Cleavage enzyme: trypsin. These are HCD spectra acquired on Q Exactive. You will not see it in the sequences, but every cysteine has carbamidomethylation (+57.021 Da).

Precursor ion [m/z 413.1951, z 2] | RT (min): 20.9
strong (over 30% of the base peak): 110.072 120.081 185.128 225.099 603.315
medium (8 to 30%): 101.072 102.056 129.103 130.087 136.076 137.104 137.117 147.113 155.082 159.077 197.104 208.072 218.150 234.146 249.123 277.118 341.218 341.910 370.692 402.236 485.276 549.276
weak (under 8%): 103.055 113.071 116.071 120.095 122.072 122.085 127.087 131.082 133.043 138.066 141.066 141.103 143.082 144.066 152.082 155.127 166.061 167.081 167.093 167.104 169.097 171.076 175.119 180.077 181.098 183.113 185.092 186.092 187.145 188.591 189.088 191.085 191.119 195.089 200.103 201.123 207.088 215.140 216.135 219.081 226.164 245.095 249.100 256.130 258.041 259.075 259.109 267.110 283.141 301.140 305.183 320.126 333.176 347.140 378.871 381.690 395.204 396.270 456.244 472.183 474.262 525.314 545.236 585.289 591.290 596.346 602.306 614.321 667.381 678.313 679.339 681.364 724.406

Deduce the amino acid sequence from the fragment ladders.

The precursor sits at m/z 413.1951 with charge 2+, so the neutral mass is 824.376 Da.

For the y series, read from the C-terminus and start from water plus a proton (19.018):
y1 147.113: +128.095 = K
y2 234.146: +87.033 = S
y3 305.183: +71.037 = A
y4 402.236: +97.053 = P
y5 549.276: +147.040 = M(+15.99)
y6 678.313: +129.037 = E
Final y -> MH+: 147.07 = F

FEM[+15.9949]PASK matches; calculated mass 824.374 Da.

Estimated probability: 99%
Marked peaks: immonium F at 120.081, y1-H2O at 129.103, y4 at 402.236, a2 at 249.123, y1 at 147.113, y1-NH3 at 130.087, immonium E at 102.056, y2 at 234.146, y5 at 549.276, b2 at 277.118, y5-CH4SO at 485.276, y6 at 678.313, PAS internal at 256.130, y2-H2O at 216.135, b2-H2O at 259.109, y3 at 305.183